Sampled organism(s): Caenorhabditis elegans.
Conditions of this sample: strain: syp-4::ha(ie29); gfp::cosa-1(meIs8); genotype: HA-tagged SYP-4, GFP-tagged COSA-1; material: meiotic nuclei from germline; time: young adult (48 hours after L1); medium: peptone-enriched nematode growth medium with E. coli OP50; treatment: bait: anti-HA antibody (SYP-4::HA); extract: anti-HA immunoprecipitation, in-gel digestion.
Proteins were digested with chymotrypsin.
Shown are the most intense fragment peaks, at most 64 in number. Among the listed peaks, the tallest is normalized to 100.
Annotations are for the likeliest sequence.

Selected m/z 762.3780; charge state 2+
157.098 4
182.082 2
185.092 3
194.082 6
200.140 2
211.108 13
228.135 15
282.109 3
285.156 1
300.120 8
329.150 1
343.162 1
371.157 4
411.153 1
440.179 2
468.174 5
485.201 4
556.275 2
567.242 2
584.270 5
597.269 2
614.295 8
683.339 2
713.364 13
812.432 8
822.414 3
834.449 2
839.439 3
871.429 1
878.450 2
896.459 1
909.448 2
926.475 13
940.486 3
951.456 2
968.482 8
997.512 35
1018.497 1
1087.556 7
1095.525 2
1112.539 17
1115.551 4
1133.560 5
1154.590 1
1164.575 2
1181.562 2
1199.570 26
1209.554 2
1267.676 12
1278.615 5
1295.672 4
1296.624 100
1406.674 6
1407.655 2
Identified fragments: 182.082 [y1], 329.150 [y2], 614.295 [y4], 713.364 [y5], 812.432 [y6], 926.475 [y7], 997.512 [y8], 1112.539 [y9], 1199.570 [y10], 1296.624 [y11], 228.135 [b2], 440.179 [y3-H2O], 597.269 [y4-NH3], 909.448 [y7-NH3], 1181.562 [y10-H2O], 1278.615 [y11-H2O], 1406.674 [y12-H2O], 1407.655 [y12-NH3], 211.108 [b2-NH3], 200.140 [a2], 157.098 [internal PS-CO], 185.092 [internal PS], 282.109 [internal PSD-H2O], 285.156 [internal ANV], 300.120 [internal PSD], 371.157 [internal PSDA], 485.201 [internal PSDAN], 584.270 [internal PSDANV]
Sequence: VQPSDANVVREFY, probability 0.99
Modified residues: none
Mass error: -0.1 ppm
Matched intensity: 78%